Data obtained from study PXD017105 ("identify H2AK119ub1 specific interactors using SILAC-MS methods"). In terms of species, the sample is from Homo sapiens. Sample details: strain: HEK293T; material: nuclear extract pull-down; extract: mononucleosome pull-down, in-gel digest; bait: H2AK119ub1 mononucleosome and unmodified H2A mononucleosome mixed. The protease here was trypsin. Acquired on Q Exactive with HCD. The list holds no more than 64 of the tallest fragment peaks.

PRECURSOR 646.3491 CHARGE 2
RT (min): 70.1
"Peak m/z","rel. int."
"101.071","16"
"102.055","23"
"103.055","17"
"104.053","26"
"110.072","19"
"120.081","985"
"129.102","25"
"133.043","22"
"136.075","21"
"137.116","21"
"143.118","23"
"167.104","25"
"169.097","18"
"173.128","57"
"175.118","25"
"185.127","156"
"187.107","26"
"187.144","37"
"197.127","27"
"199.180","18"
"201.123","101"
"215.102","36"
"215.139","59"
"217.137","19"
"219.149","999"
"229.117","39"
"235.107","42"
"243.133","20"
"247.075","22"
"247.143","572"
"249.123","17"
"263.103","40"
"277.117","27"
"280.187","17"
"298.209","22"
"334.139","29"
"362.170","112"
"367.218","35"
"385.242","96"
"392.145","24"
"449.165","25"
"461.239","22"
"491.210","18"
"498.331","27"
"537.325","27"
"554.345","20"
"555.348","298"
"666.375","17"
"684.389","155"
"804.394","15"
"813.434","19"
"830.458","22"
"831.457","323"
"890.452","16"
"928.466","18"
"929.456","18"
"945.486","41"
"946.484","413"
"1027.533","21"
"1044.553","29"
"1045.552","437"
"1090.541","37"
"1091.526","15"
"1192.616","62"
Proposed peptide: VFVDFEGISLR(+10.01)
Match confidence: secure, 99%
Other candidates: none close
PTMs: a heavy SILAC label on R11 | Elemental formula: C54[13C]6H92N10[15N]4O17 | Theoretical neutral mass: 1290.6848 Da | Error: -0.9 ppm | Bonds covered: 10 of 10 | Source protein: Histone-lysine N-methyltransferase 2A (KMT2A, Q03164) | Residues: 1997-2007 | Taxon: Homo sapiens | Measured neutral mass: 1290.684 Da | Stretches of unproven order: none
Ion assignments: immonium E (102.06), immonium F (120.08), internal IS-CO (173.13), y1 (185.13), internal VD-CO (187.11), internal IS (201.12), internal VD (215.10), a2 (219.15), internal DF-CO (235.11), b2 (247.14), internal FE-CO (249.12), internal DF (263.10), internal FE (277.12), y2 (298.21), internal FEG (334.14), internal FVD (362.17), y3 (385.24), internal DFE (392.15), internal DFEG (449.17), b4 (461.24), internal VDFE (491.21), y4 (498.33), y5 (555.35), y6-H2O (666.38), y6 (684.39), y7 (831.46), y8-H2O (928.47), y8-NH3 (929.46), y8 (946.48), y9-H2O (1027.53), y9 (1045.55), y10 (1192.62)